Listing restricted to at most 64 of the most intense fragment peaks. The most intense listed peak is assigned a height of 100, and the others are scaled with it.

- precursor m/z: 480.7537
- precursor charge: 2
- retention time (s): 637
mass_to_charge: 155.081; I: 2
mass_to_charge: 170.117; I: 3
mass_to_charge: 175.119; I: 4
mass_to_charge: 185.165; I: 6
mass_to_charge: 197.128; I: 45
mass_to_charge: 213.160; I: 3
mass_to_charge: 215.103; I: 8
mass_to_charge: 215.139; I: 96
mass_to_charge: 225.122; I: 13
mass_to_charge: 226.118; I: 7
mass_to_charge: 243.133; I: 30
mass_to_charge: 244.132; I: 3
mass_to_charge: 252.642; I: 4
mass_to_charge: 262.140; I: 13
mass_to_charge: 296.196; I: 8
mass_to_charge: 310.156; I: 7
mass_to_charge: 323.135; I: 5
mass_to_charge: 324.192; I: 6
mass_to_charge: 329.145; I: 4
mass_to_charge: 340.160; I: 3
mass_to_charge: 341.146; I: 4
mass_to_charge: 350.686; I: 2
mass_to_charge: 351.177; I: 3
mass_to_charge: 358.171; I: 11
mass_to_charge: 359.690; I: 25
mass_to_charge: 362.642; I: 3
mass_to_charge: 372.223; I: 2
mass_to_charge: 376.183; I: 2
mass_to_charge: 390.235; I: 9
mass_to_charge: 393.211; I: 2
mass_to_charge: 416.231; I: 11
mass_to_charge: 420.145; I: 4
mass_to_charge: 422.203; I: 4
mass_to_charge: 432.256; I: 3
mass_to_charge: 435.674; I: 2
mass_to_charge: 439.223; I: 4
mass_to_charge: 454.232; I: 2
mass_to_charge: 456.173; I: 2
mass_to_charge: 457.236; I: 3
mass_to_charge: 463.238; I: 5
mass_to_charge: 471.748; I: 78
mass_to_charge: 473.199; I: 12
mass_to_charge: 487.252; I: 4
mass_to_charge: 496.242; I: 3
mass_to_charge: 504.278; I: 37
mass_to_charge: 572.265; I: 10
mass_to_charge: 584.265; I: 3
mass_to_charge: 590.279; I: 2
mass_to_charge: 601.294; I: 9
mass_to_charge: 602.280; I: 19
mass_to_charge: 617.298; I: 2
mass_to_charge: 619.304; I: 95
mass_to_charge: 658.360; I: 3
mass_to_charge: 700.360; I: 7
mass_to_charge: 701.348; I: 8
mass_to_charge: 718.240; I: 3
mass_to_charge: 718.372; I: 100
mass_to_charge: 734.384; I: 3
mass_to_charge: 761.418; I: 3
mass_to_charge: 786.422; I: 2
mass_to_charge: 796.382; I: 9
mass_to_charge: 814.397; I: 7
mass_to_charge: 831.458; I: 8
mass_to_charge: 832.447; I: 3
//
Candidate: ELVDNKDK
Estimated confidence: 0.99
Other candidates: none
PTMs: none; Molecular formula: C40H69N11O16; Backbone bonds with an ion: 7 of 7; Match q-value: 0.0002; Taxon: Aquifex aeolicus; Residues whose order the peaks leave open: none
Peak identities:
185.165: int LV-CO
213.160: int LV
215.103: int VD
215.139: a2
225.122: b2-H2O
243.133: b2
244.132: y2-H2O
252.642: y4++
262.140: y2
310.156: y5++
324.192: b3-H2O
350.686: y6-H2O++
351.177: y6-NH3++
358.171: int DNK
359.690: y6++
372.223: y3-H2O
390.235: y3
416.231: y7++
439.223: b4-H2O
471.748: p-H2O++
473.199: int DNKD
487.252: y4-NH3
504.278: y4
601.294: y5-H2O
602.280: y5-NH3
619.304: y5
700.360: y6-H2O
701.348: y6-NH3
718.372: y6
796.382: b7-H2O
814.397: b7
831.458: y7
Probable second peptide in the scan: QAESLKER, 2+, precursor 480.76. Ions: y1 175.119, b3 329.145, y3 432.256, y6 761.418, y7 832.447

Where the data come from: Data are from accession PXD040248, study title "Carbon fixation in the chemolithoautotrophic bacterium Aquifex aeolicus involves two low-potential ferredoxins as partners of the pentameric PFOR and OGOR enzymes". Sampled organism(s): Aquifex aeolicus. Experimental condition: strain: VF5; material: cells; medium: SME mineral medium with H2/CO2 and thiosulfate; time: late exponential phase; extract: soluble fraction. The protease here was trypsin. MS instrument: Q Exactive | fragmentation: HCD.